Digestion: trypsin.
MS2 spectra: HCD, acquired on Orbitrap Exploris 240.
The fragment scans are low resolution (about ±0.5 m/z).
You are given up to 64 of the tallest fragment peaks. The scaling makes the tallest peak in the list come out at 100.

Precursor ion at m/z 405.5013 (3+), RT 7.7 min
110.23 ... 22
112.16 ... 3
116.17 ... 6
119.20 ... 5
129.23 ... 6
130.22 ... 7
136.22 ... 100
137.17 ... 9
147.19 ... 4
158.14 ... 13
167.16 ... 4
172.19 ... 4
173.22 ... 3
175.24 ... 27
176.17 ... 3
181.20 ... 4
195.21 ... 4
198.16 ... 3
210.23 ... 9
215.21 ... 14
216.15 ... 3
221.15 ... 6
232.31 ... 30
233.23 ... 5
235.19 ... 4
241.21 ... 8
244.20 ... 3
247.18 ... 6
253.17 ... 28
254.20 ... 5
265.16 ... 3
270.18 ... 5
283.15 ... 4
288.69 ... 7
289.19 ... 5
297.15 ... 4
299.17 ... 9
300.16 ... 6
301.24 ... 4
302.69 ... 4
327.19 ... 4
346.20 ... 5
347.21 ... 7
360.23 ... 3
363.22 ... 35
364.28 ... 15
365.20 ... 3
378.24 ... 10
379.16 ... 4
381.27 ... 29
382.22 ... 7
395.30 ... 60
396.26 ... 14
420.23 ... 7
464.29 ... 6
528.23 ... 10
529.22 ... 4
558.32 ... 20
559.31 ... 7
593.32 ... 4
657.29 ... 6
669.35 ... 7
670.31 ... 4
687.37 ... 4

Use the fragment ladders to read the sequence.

Precursor m/z = 405.5013, charge = 3+, neutral mass = 1213.482 Da.

Beginning at water plus a proton (19.018), read the y ions from the C-terminus:
y1 175.24: +156.22 = R
y2 232.31: +57.07 = G
y3 395.30: +162.99 = Y
y4 558.32: +163.02 = Y
y5 687.37: +129.05 = E
Subtract the last y ion from the whole peptide (MH+): 527.12 = a stretch that the mass alone does not identify

b ladder, read from the N-terminal end, beginning with a proton (1.007):
b2 253.17: +252.16 = tentatively D + H, order unknown
b3 381.27: +128.10 = K/Q
b4 528.23: +146.96 = a gap consistent with F, or M(+15.99)
b5 657.29: +129.06 = E

These steps get as far as [252.16](K/Q)[146.96]EYYGR, leaving the gaps open.

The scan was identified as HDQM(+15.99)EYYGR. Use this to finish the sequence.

- HD: calculated 252.086, observed 252.16
- M(+15.99): calculated 147.035, observed 146.96
Total: 1213.482 Da calculated, 1213.482 Da from the precursor.

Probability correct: 0.99
Marked peaks: 110.23: immonium H, 136.22: immonium Y, 158.14: y1-NH3, 175.24: y1, 215.21: y2-NH3, 232.31: y2, 235.19: b2-H2O, 253.17: b2, 363.22: b3-H2O, 378.24: y3-NH3, 379.16: y3-NH3+i, 381.27: b3, 382.22: b3+i, 395.30: y3, 396.26: y3+i, 528.23: b4, 529.22: b4+i, 558.32: y4, 559.31: y4+i, 657.29: b5, 687.37: y5